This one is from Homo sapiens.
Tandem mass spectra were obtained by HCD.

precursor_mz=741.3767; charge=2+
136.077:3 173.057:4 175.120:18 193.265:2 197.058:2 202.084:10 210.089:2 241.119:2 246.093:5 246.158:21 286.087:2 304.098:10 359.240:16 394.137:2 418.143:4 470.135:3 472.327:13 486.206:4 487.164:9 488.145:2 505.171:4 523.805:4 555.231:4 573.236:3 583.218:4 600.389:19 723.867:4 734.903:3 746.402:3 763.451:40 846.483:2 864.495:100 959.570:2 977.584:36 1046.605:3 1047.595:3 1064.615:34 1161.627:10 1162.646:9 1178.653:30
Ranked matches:
1) DGMNSLTYQLLAR, probability 99%
Molecular formula: C63H104N18O21S
Precursor error: +3.0 ppm
Explained intensity: 90%
Bond coverage: 11 of 12
Measured neutral mass: 1480.739 Da
Stretches of unproven order: D1-G2
Fragment assignments: 175.120: y1, 246.158: y2, 359.240: y3, 472.327: y4, 600.389: y5, 763.451: y6, 864.495: y7, 977.584: y8, 1064.615: y9, 1178.653: y10, 173.057: b2, 304.098: b3, 418.143: b4, 505.171: b5, 846.483: y7-H2O, 959.570: y8-H2O, 1046.605: y9-H2O, 1047.595: y9-NH3, 523.805: y9-H2O^2, 1161.627: y10-NH3, 286.087: b3-H2O, 487.164: b5-H2O, 488.145: b5-NH3, 202.084: NS internal, 246.093: MN internal, 136.077: Y immonium